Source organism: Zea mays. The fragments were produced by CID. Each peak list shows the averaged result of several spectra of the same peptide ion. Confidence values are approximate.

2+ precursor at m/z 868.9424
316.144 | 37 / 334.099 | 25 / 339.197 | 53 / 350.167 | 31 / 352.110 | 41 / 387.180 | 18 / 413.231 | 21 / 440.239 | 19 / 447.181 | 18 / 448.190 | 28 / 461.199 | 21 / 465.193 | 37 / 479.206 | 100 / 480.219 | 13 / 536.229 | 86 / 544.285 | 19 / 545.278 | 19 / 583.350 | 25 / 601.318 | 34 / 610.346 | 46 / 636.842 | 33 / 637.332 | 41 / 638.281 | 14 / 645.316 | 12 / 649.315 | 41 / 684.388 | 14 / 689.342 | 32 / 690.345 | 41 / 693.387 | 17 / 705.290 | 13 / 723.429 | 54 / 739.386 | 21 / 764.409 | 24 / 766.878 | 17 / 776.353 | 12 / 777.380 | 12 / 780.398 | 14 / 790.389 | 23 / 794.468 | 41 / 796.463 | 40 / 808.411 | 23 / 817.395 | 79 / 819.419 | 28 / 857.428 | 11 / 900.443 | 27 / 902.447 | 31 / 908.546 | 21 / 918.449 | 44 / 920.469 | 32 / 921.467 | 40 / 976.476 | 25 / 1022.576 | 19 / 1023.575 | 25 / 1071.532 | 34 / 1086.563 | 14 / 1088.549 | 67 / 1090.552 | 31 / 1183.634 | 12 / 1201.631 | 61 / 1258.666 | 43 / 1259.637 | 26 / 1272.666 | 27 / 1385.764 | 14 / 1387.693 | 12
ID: SVYEPLQTGLIAIDSM (99%)
Modifications: none; Calculated mass: 1735.8702 Da; Protein's organism: Zea mays; Residues the ladder does not order: S1-Y3, P5-L6, G9-L10, D14-M16
Peak assignments: 352.110 y3 +DSM | 465.193 y4 +I | 536.229 y5 +A | 649.315 y6 +I | 819.419 y8 +GL | 920.469 y9 +T | 1258.666 y12 +PLQ | 1387.693 y13 +E | 350.167 b3 +SVY | 479.206 b4 +E | 689.342 b6 +PL | 817.395 b7 +Q | 918.449 b8 +T | 1088.549 b10 +GL | 1201.631 b11 +I | 1272.666 b12 +A | 1385.764 b13 +I | 334.099 y3-H2O | 447.181 y4-H2O | 902.447 y9-H2O | 461.199 b4-H2O | 900.443 b8-H2O | 1071.532 b10-NH3 | 1183.634 b11-H2O | 316.144 internal-IDS | 339.197 internal-PLQ | 387.180 internal-AIDS | 413.231 internal-IAID | 440.239 internal-PLQT | 610.346 internal-PLQTGL